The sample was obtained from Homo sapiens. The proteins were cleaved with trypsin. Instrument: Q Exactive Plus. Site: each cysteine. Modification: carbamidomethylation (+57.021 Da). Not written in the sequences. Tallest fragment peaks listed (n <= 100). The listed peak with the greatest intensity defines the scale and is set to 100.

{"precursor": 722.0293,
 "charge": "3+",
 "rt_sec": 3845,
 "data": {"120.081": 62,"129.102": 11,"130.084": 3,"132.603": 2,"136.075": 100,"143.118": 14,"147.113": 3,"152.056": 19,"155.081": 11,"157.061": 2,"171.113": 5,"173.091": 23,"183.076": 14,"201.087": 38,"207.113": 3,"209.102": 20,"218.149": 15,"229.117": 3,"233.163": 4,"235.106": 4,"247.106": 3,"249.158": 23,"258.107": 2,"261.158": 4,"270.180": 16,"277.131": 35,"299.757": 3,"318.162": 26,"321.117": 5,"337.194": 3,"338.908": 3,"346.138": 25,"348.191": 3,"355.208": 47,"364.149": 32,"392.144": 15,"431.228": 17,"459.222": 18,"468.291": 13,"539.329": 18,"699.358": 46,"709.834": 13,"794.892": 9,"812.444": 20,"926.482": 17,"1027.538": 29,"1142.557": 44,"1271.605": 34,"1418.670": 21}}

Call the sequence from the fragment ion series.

Precursor m/z = 722.0293, charge = 3+, neutral mass = 2163.066 Da.

y ladder (C-terminus first), start = water + proton (19.018):
y1 147.113: +128.095 = K
y2 218.149: +71.036 = A
y3 355.208: +137.059 = H
y4 468.291: +113.083 = L/I
y5 539.329: +71.038 = A
y6 699.358: +160.029 = C(+57.02)
y7 812.444: +113.086 = L/I
y8 926.482: +114.038 = N
y9 1027.538: +101.056 = T
y10 1142.557: +115.019 = D
y11 1271.605: +129.048 = E
y12 1418.670: +147.065 = F
From the last y ion up to MH+: 745.40 = an unread stretch

The b ions, taken from the N-terminus, build up from a proton (1.007):
b2 201.087: +200.080 = perhaps A + E (order unknown)
b3 364.149: +163.062 = Y

Joining the ladders at b 364.149 and y 1418.670: 382.26 = an unread stretch

That gives {200.080}Y{382.26}FEDTNLCALHAK; these steps do not settle the rest. Leu and Ile weigh the same, so both are written L.

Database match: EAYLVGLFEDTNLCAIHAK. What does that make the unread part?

- EA: calculated 200.080, observed 200.080
- LVGL: calculated 382.258, observed 382.26
Whole peptide: calculated 2163.067 Da, measured 2163.066.

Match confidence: 0.99
Assigned peaks: 120.081 = immonium F; 129.102 = y(1)-H2O; 130.084 = y(1)-NH3; 136.075 = immonium Y; 143.118 = GL-CO internal; 147.113 = y(1); 171.113 = GL internal; 173.091 = a(2); 183.076 = b(2)-H2O; 201.087 = b(2); 207.113 = AY-CO internal; 209.102 = HA internal; 218.149 = y(2); 233.163 = LF-CO internal; 235.106 = AY internal; 261.158 = LF internal; 270.180 = LVG internal; 346.138 = b(3)-H2O; 348.191 = AYL internal; 355.208 = y(3); 364.149 = b(3); 392.144 = FED internal; 459.222 = b(4)-H2O; 468.291 = y(4); 539.329 = y(5); 699.358 = y(6); 709.834 = y(12)^2+; 794.892 = y(14)^2+; 812.444 = y(7); 926.482 = y(8); 1027.538 = y(9); 1142.557 = y(10); 1271.605 = y(11); 1418.670 = y(12)